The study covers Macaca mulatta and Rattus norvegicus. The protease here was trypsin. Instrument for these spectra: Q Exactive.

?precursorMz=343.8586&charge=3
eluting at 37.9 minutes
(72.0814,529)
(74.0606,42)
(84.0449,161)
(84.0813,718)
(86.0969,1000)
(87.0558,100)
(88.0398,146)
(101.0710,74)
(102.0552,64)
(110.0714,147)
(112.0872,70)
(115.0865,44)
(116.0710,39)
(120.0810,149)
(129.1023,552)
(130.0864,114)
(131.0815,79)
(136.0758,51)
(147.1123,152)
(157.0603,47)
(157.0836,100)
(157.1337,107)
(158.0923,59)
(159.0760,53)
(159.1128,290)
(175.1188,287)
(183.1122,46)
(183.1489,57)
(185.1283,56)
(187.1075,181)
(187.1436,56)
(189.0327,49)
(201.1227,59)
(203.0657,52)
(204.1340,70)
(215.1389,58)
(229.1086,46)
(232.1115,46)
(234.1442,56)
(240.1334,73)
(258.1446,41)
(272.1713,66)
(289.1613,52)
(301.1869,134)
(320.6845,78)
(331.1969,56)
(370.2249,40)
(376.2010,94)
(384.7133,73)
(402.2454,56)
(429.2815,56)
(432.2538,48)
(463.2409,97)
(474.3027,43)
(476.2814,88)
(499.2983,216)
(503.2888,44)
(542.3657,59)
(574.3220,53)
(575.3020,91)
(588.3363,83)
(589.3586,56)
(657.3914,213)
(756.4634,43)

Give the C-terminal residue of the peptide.
K (lysine).

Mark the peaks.
72.0814: imm. V; 74.0606: y1^2; 84.0813: imm. K-NH3; 86.0969: imm. L/I; 88.0398: imm. D; 129.1023: y1-H2O; 130.0864: y1-NH3; 131.0815: a2; 147.1123: y1; 159.0760: b2; 301.1869: y3; 320.6845: y6-NH3^2; 370.2249: y7-NH3^2; 429.2815: y4; 542.3657: y5; 657.3914: y6; 756.4634: y7

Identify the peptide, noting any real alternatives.
1) ASDVDIKGPK [high, 99%]